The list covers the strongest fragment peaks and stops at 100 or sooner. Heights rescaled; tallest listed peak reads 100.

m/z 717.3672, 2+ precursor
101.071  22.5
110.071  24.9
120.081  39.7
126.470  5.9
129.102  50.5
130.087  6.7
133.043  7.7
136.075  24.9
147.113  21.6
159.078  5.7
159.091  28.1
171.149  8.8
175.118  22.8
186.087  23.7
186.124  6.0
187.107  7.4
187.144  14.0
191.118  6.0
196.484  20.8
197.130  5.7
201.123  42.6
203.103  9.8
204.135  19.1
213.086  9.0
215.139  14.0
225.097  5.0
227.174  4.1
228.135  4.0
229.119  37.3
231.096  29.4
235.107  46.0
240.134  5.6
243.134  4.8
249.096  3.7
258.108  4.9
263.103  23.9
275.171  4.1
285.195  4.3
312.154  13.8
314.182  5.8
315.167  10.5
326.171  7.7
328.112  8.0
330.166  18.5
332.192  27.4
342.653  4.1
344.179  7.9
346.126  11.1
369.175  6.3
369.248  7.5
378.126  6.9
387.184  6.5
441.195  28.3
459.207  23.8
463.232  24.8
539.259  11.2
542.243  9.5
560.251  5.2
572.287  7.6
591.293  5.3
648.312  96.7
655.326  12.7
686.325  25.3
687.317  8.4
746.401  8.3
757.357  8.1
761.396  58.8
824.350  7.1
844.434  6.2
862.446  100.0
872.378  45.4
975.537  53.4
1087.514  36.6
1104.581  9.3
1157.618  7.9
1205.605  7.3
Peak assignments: 101.071 is imm(Q), 129.102 is y1-H2O, 130.087 is y1-NH3, 147.113 is y1, 186.087 is int. GQ, 186.124 is y2-H2O, 187.107 is y2-NH3, 187.144 is int. LT-CO, 197.130 is int. LT-H2O, 201.123 is a2, 203.103 is int. TE-CO, 204.135 is y2, 213.086 is int. TE-H2O, 215.139 is int. LT, 229.119 is b2, 231.096 is int. TE, 243.134 is int. EL, 312.154 is b3-H2O, 314.182 is y3-H2O, 315.167 is y3-NH3, 326.171 is int. TEL-H2O, 328.112 is int. DTE-H2O, 330.166 is b3, 332.192 is y3, 344.179 is int. TEL, 346.126 is int. DTE, 441.195 is b4-H2O, 459.207 is b4, 463.232 is y4, 572.287 is b5, 591.293 is y5, 648.312 is y6, 655.326 is b6-H2O, 761.396 is y7, 844.434 is y8-H2O, 862.446 is y8, 975.537 is y9, 1104.581 is y10, 1205.605 is y11
Best candidate: LDTELTIGQMQGK
Confidence: 99%
PTMs: none | Formula: C60H104N16O22S | Monoisotopic mass: 1432.7232 Da | Explained intensity: 63% | Protein: Protein phosphatase methylesterase 1 (SMACR_00231, A0A8S9A1D1) | Location: 393-405 | Protein's organism: Sordaria macrospora | Order not shown by the fragments: L1-D2

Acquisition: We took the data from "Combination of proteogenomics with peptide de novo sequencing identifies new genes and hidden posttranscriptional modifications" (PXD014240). Sample from Sordaria macrospora. The sample: strain: R19027 (wild type); genotype: wild type; genome: PRJNA391581; material: mycelium; time: 7 days; medium: BMM liquid medium; method: trypsin digestion, pH 8. Proteins were proteolysed with trypsin.